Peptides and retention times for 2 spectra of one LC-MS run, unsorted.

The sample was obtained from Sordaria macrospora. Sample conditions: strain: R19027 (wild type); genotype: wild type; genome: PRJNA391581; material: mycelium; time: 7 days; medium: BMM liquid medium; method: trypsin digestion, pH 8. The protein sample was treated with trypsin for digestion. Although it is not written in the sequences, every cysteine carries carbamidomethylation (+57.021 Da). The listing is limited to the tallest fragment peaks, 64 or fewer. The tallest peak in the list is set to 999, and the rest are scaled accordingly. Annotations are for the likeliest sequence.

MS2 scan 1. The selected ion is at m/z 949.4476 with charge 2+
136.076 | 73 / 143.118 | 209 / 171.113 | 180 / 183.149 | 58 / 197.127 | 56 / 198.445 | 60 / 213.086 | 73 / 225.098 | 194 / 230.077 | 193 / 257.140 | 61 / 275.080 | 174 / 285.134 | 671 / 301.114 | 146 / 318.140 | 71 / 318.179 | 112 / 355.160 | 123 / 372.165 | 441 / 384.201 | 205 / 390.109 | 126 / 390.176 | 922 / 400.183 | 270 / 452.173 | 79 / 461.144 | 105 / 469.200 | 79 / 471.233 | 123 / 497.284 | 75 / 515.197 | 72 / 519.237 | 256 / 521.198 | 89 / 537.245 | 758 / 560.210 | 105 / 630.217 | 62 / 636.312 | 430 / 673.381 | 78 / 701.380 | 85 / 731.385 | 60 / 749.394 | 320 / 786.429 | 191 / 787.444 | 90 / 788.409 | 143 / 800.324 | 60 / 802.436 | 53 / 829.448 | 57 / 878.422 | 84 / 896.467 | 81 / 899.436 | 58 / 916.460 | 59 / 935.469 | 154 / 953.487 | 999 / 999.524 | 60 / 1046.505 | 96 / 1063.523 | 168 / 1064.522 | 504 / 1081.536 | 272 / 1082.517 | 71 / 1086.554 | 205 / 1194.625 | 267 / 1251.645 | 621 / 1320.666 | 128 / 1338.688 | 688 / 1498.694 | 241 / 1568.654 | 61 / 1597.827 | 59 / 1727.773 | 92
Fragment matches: a2 at 143.118, b2 at 171.113, internal HS at 225.098, internal DN at 230.077, internal FH-28 at 257.140, internal NC at 275.080, internal FH at 285.134, internal ADN at 301.114, internal GFL at 318.179, y3-18 at 372.165, internal VFH at 384.201, internal DNC at 390.109, y3 at 390.176, b4 at 400.183, internal ADNC at 461.144, internal VFHS at 471.233, internal LVFH at 497.284, y4-18 at 519.237, y4 at 537.245, b5 at 560.210, b6-17 at 630.217, y5 at 636.312, y6-18 at 731.385, y6 at 749.394, b8-17 at 800.324, y7 at 896.467, y8-18 at 935.469, y8 at 953.487, y9-18 at 1063.523, y9-17 at 1064.522, y9 at 1081.536, y10 at 1194.625, y11 at 1251.645, y12-18 at 1320.666, y12 at 1338.688, y13 at 1498.694, y15 at 1727.773
Best hit: VADNCSGLQGFLVFHSF 0.99
Recorded at 90.2 min

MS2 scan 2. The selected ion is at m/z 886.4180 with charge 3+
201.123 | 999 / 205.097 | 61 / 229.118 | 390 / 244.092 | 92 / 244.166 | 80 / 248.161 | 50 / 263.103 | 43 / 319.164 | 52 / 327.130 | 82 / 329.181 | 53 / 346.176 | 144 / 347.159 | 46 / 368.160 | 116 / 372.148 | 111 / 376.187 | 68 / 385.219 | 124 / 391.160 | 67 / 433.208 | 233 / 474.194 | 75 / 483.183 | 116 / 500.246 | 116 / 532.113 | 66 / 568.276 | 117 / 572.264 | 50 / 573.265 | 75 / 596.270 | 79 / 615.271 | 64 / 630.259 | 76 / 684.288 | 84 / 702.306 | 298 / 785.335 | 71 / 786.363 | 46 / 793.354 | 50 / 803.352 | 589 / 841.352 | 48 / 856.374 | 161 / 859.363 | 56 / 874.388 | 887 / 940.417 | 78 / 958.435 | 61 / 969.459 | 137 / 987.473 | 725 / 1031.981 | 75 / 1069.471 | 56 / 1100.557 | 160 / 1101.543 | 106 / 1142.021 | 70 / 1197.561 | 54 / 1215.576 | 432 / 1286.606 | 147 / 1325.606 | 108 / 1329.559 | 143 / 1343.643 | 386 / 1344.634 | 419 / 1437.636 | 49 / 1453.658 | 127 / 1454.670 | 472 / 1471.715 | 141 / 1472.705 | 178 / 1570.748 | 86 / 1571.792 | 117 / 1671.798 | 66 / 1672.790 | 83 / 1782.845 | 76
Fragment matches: a2 at 201.123, internal FG at 205.097, b2 at 229.118, internal DQ at 244.092, y2 at 248.161, internal FD at 263.103, internal QTV at 329.181, internal FGY at 368.160, internal QGAD at 372.148, b3 at 376.187, y3 at 385.219, internal FDQ at 391.160, b4 at 433.208, y4 at 500.246, a5 at 568.276, b5 at 596.270, y5 at 615.271, y6-18 at 684.288, y6 at 702.306, y7-18 at 785.335, y7 at 803.352, y8-18 at 856.374, y8 at 874.388, y9-18 at 969.459, y9 at 987.473, b9-18 at 1069.471, y10 at 1100.557, y11 at 1215.576, y13 at 1343.643, y14-17 at 1454.670, y17-17 at 1782.845
Best hit: DIFGYFDQTVQGADILATSDDHTK 0.99
Recorded at 92.6 min